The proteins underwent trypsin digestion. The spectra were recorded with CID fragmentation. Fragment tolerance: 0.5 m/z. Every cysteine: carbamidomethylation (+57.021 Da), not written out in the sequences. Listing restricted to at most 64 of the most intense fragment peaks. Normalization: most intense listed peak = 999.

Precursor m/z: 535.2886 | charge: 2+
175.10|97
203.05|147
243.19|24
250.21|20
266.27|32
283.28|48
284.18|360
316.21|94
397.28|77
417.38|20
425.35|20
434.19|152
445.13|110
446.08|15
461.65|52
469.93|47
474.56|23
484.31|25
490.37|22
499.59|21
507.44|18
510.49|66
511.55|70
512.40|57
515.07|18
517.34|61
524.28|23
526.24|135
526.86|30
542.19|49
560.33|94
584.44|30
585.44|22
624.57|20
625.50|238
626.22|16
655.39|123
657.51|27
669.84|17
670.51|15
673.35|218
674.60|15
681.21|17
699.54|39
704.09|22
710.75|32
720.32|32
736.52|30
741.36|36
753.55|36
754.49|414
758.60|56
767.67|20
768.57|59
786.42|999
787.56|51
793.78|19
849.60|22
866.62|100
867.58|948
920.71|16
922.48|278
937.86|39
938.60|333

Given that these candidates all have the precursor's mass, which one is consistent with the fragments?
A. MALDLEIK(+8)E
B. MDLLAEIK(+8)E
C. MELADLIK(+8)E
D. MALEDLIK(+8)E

D
The matched b and y ions number 14 for A, 10 for B, 12 for C and 17 for D.

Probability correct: 0.99
Peak annotations: [(175.10, "a2"), (203.05, "b2"), (266.27, "y2-H2O"), (284.18, "y2"), (316.21, "b3"), (397.28, "y3"), (434.19, "y7++"), (445.13, "b4"), (446.08, "b4 13C"), (469.93, "y8++"), (510.49, "y4"), (526.24, "p-H2O++"), (542.19, "b5-H2O"), (560.33, "b5"), (625.50, "y5"), (655.39, "b6-H2O"), (673.35, "b6"), (736.52, "y6-H2O"), (754.49, "y6"), (768.57, "b7-H2O"), (786.42, "b7"), (787.56, "b7 13C"), (849.60, "y7-H2O"), (867.58, "y7"), (922.48, "b8"), (938.60, "y8")]